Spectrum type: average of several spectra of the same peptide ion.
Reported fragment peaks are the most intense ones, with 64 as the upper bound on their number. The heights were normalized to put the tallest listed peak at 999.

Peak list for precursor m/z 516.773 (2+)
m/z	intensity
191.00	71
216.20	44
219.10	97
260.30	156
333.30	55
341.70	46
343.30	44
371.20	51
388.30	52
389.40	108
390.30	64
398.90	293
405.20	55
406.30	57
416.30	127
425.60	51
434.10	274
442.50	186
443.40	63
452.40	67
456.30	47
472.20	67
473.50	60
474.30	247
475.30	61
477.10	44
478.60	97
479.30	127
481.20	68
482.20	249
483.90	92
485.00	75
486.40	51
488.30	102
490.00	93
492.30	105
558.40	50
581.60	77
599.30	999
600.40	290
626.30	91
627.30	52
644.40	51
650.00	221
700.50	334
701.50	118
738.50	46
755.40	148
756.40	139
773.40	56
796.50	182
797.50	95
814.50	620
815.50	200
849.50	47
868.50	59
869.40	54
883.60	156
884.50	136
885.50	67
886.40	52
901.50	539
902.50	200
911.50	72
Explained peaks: {"260.30": "y2", "389.40": "y3", "599.30": "y5", "700.50": "y6", "814.50": "y7", "901.50": "y8", "219.10": "b2", "333.30": "b3", "434.10": "b4", "644.40": "b6", "773.40": "b7", "371.20": "y3-H2O", "796.50": "y7-H2O", "883.60": "y8-H2O", "416.30": "b4-H2O", "626.30": "b6-H2O", "755.40": "b7-H2O", "868.50": "b8-H2O", "191.00": "a2", "600.40": "y5 isotope", "701.50": "y6 isotope", "797.50": "y7-H2O isotope", "815.50": "y7 isotope", "902.50": "y8 isotope"}
Call: MSNTPIELK
Estimated probability: 99%
Chemical formula: C44H77N11O15S
Backbone bonds with an ion: 6 of 8
Protein: Septum site-determining protein MinC (minC, P18196)
Protein positions: 1-9
Species: Escherichia coli
Stretches of unproven order: P5-I6, L8-K9

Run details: Sample: Escherichia coli. Fragmentation | CID. MS2 resolution: low (0.5 m/z tolerance).